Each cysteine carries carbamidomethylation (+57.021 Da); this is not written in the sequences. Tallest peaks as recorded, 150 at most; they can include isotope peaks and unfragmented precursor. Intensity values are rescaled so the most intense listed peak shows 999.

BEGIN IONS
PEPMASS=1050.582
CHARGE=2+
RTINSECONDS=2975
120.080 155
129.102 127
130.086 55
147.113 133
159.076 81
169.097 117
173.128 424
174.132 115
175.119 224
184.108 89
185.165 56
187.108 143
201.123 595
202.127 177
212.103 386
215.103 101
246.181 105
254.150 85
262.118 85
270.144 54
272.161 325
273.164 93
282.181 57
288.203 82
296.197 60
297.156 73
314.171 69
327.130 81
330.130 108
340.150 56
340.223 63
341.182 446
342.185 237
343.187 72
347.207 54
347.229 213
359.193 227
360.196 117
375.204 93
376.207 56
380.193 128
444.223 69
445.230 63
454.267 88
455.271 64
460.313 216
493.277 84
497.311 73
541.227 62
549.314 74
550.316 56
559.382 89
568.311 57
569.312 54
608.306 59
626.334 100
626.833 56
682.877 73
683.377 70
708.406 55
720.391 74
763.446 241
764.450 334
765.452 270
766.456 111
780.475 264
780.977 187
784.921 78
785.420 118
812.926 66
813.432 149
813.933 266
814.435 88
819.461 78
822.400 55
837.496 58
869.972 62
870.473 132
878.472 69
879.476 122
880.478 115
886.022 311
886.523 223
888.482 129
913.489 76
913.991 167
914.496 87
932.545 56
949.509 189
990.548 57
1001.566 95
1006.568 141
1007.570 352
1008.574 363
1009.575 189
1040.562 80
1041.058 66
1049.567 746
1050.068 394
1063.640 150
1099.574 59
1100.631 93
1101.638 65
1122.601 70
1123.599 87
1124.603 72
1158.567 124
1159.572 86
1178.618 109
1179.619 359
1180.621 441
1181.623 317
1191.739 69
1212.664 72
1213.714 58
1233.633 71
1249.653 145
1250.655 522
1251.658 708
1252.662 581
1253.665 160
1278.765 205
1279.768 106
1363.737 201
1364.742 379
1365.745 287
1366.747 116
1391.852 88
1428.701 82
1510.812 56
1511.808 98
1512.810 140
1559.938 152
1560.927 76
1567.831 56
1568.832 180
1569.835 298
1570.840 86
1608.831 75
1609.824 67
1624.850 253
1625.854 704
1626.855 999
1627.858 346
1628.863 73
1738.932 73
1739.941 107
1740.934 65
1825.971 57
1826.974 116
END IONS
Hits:
1) DVDPNPALSKYEVLVLTVK (confidence 90%)
Mods: none | Calculated mass: 2099.1514 Da | Explained intensity: 14% | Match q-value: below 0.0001 | Order not shown by the fragments: D1-V2, P6-A7, Y11-V13
Assigned peaks: 147.11 [y1]; 246.18 [y2]; 347.23 [y3]; 460.31 [y4]; 559.38 [y5]; 1063.64 [y9]; 1191.74 [y10]; 1278.77 [y11]; 1391.85 [y12]; 1559.94 [y14]; 780.48 [y14^2]; 837.50 [y15^2]; 886.02 [y16^2]; 215.10 [b2]; 330.13 [b3]; 541.23 [b5]; 822.40 [b8]; 1428.70 [b13]; 129.10 [y1-H2O]; 130.09 [y1-NH3]; 187.11 [a2]; 780.98 [y14^2 M+1]; 886.52 [y16^2 M+1]; 1279.77 [y11 M+1]

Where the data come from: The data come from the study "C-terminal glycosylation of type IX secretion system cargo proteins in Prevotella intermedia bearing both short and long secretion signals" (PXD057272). Sample origin: Prevotella intermedia ATCC 25611 = DSM 20706. The sample: strain: ATCC 25611; medium: brain-heart infusion and tryptic soy broth with hemin, vitamin K and cysteine; time: 24 h growth. Proteolytic enzyme: trypsin. Acquisition instrument: Orbitrap Fusion Lumos.